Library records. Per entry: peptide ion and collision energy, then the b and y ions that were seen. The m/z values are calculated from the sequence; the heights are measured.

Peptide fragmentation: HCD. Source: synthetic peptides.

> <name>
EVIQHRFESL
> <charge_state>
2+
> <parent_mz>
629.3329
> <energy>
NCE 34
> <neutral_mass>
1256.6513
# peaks
110.071 (6) [immonium H]
132.102 (9) [y1]
219.134 (12) [y2]
229.118 (56) [b2]
342.202 (8) [b3]
382.214 (4) [b6^2]
394.706 (10) [y6^2]
455.748 (4) [b7^2]
458.735 (6) [y7^2]
470.261 (1) [b4]
515.277 (18) [y8^2]
520.270 (15) [b8^2]
563.786 (14) [b9^2]
564.812 (6) [y9^2]
607.320 (2) [b5]
651.346 (34) [y5]
763.421 (4) [b6]
788.405 (100) [y6]
910.489 (2) [b7]
916.464 (93) [y7]
1029.548 (66) [y8]
1039.532 (5) [b8]
1126.564 (2) [b9]

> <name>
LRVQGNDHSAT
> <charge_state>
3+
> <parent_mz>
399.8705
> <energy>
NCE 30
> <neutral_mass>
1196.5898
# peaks
120.066 (100) [y1]
185.134 (2) [b3^2]
191.103 (4) [y2]
249.163 (5) [b4^2]
270.192 (58) [b2]
277.674 (4) [b5^2]
369.261 (33) [b3]
392.209 (3) [b7^2]
415.194 (11) [y4]
460.738 (50) [b8^2]
497.319 (21) [b4]
504.254 (55) [b9^2]
530.221 (13) [y5]
539.773 (15) [b10^2]
542.760 (6) [y10^2]
554.341 (22) [b5]
644.263 (6) [y6]
668.384 (6) [b6]
701.285 (24) [y7]
783.411 (46) [b7]

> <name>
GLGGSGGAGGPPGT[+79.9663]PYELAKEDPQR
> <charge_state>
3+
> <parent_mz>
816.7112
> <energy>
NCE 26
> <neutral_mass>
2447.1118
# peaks
171.113 (4) [b2]
228.134 (2) [b3]
372.188 (5) [b5]
400.230 (22) [y3]
422.220 (4) [y7^2]
478.762 (3) [y8^2]
486.231 (2) [b7]
515.257 (3) [y4]
557.268 (4) [b8]
614.289 (5) [b9]
624.815 (100) [y10^2]
644.300 (5) [y5]
671.311 (6) [b10]
673.341 (15) [y11^2]
768.363 (7) [b11]
772.395 (6) [y6]
843.432 (5) [y7]
889.411 (33) [y15^2]
917.922 (14) [y16^2]
946.433 (40) [y17^2]
981.951 (11) [y18^2]
1010.462 (11) [y19^2]
1024.952 (5) [b22^2]
1038.973 (16) [y20^2]
1082.489 (5) [y21^2]
1111.000 (3) [y22^2]
1139.510 (7) [y23^2]
1248.622 (8) [y10]
1345.675 (8) [y11]

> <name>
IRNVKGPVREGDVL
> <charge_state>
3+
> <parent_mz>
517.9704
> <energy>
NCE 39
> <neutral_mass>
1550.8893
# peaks
132.102 (17) [y1]
270.192 (3) [b2]
334.714 (4) [b6^2]
384.235 (8) [b3]
483.304 (7) [b4]
510.825 (1) [b9^2]
603.857 (2) [b11^2]
611.399 (8) [b5]
661.370 (100) [b12^2]
668.420 (2) [b6]
688.362 (2) [y6]
710.905 (3) [b13^2]
884.484 (3) [y8]
941.505 (6) [y9]

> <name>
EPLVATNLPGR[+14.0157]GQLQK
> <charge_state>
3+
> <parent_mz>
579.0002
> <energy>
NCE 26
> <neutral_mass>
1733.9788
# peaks
449.267 (5) [y8^2]
505.809 (3) [y9^2]
562.830 (7) [y10^2]
613.354 (37) [y11^2]
648.873 (100) [y12^2]
698.407 (21) [y13^2]
754.949 (12) [y14^2]
897.526 (4) [y8]

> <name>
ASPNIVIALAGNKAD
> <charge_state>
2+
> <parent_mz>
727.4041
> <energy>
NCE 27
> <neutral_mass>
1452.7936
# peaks
134.045 (1) [y1]
159.076 (5) [b2]
205.082 (4) [y2]
333.177 (5) [y3]
370.172 (8) [b4]
447.220 (4) [y4]
483.256 (23) [b5]
504.241 (25) [y5]
575.278 (26) [y6]
582.325 (21) [b6]
625.367 (2) [b13^2]
648.370 (100) [y13^2]
660.885 (2) [b14^2]
688.362 (20) [y7]
691.886 (3) [y14^2]
695.409 (10) [b7]
759.400 (35) [y8]
766.446 (7) [b8]
872.484 (41) [y9]
879.530 (6) [b9]
950.567 (4) [b10]
971.552 (44) [y10]
1084.636 (8) [y11]
1198.679 (4) [y12]
1295.732 (6) [y13]

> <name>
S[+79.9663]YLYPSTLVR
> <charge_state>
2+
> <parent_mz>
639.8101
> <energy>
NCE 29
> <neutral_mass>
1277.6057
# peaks
175.119 (4) [y1]
274.187 (1) [y2]
331.069 (12) [b2]
336.706 (7) [y6^2]
418.237 (5) [y7^2]
444.153 (37) [b3]
575.351 (3) [y5]
672.404 (100) [y6]
835.467 (75) [y7]
948.551 (11) [y8]

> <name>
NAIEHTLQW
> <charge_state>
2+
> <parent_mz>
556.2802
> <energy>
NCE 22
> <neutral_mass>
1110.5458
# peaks
186.087 (26) [b2]
205.097 (71) [y1]
299.171 (15) [b3]
333.156 (18) [y2]
390.206 (3) [b7^2]
428.214 (1) [b4]
454.235 (19) [b8^2]
463.740 (2) [y7^2]
547.287 (8) [y4]
565.273 (3) [b5]
666.321 (6) [b6]
684.346 (3) [y5]
779.405 (28) [b7]
813.389 (17) [y6]
907.463 (100) [b8]
926.473 (34) [y7]
997.510 (2) [y8]

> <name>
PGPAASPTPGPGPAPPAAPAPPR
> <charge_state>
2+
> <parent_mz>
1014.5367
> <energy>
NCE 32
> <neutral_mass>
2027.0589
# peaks
155.081 (15) [b2]
175.119 (5) [y1]
252.134 (13) [b3]
272.172 (2) [y2]
323.171 (38) [b4]
369.224 (18) [y3]
394.208 (43) [b5]
440.262 (1) [y4]
481.241 (46) [b6]
537.314 (31) [y5]
578.293 (7) [b7]
598.333 (9) [y13^2]
608.352 (10) [y6]
626.844 (4) [y14^2]
675.370 (53) [y15^2]
679.341 (25) [b8]
725.894 (4) [y16^2]
774.420 (12) [y17^2]
776.441 (8) [y8]
817.936 (9) [y18^2]
833.415 (8) [b10]
873.494 (50) [y9]
937.500 (14) [y21^2]
944.531 (5) [y10]
966.010 (4) [y22^2]
987.489 (3) [b12]
1041.584 (17) [y11]
1098.605 (6) [y12]
1155.579 (11) [b14]
1195.658 (28) [y13]
1252.680 (13) [y14]
1349.732 (100) [y15]
1450.780 (9) [y16]
1491.759 (4) [b18]
1547.833 (83) [y17]
1634.865 (22) [y18]
1659.849 (2) [b20]
1705.902 (8) [y19]
1776.939 (3) [y20]

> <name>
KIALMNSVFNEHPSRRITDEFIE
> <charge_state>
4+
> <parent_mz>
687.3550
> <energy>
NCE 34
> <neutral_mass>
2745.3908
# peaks
148.060 (100) [y1]
242.186 (12) [b2]
261.145 (17) [y2]
313.223 (8) [b3]
336.199 (2) [b6^2]
379.715 (6) [b7^2]
426.307 (15) [b4]
557.348 (11) [b5]
671.391 (7) [b6]
681.854 (3) [y11^2]
737.388 (8) [b19^3]
750.384 (9) [y12^2]
758.423 (11) [b7]
780.402 (25) [b20^3]
784.898 (1) [b14^2]
814.905 (3) [y13^2]
829.425 (22) [b21^3]
857.491 (3) [b8]
867.120 (2) [b22^3]
871.926 (15) [y14^2]
873.439 (1) [y22^3]
945.461 (39) [y15^2]
994.995 (6) [y16^2]
1038.511 (5) [y17^2]
1095.532 (5) [y18^2]
1161.053 (3) [y19^2]
1170.100 (1) [b20^2]
1243.634 (1) [b21^2]

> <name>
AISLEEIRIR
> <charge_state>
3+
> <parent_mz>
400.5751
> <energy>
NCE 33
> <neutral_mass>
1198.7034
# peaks
175.119 (20) [y1]
185.128 (7) [b2]
279.198 (11) [y4^2]
288.203 (5) [y2]
343.719 (8) [y5^2]
408.240 (7) [y6^2]
444.304 (2) [y3]
464.782 (12) [y7^2]
508.298 (100) [y8^2]
513.303 (4) [b9^2]
557.388 (2) [y4]
564.840 (4) [y9^2]
643.330 (2) [b6]
686.431 (3) [y5]
756.414 (2) [b7]
815.473 (5) [y6]

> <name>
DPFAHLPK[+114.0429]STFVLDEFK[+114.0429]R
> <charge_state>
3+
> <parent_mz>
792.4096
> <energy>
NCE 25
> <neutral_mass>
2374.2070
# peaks
175.119 (9) [y1]
213.087 (4) [b2]
360.155 (11) [b3]
417.257 (7) [y2]
431.193 (9) [b4]
461.243 (6) [y6^2]
510.777 (9) [y7^2]
564.325 (18) [y3]
568.251 (7) [b5]
584.311 (6) [y8^2]
604.807 (7) [b10^2]
678.351 (32) [y10^2]
681.336 (28) [b6]
693.368 (22) [y4]
727.875 (40) [b12^2]
778.388 (8) [b7]
784.417 (30) [b13^2]
808.395 (80) [y5]
841.930 (9) [b14^2]
847.947 (37) [y12^2]
904.489 (12) [y13^2]
906.452 (8) [b15^2]
921.479 (100) [y6]
973.018 (13) [y14^2]
1008.537 (10) [y15^2]
1020.547 (54) [y7]
1082.071 (5) [y16^2]
1101.055 (6) [b17^2]
1107.558 (8) [b9]
1167.616 (20) [y8]
1268.663 (4) [y9]
1355.674 (10) [b11]
1454.743 (3) [b12]

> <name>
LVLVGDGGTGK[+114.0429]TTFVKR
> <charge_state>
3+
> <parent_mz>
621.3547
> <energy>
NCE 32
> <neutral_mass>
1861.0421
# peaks
175.119 (31) [y1]
213.160 (100) [b2]
303.214 (14) [y2]
326.244 (22) [b3]
402.282 (9) [y3]
525.806 (5) [y8^2]
549.351 (6) [y4]
576.330 (9) [y9^2]
604.841 (9) [y10^2]
633.352 (23) [y11^2]
650.398 (13) [y5]
690.865 (11) [y12^2]
719.376 (35) [y13^2]
751.446 (32) [y6]
768.910 (15) [y14^2]
825.452 (12) [y15^2]
1050.605 (8) [y8]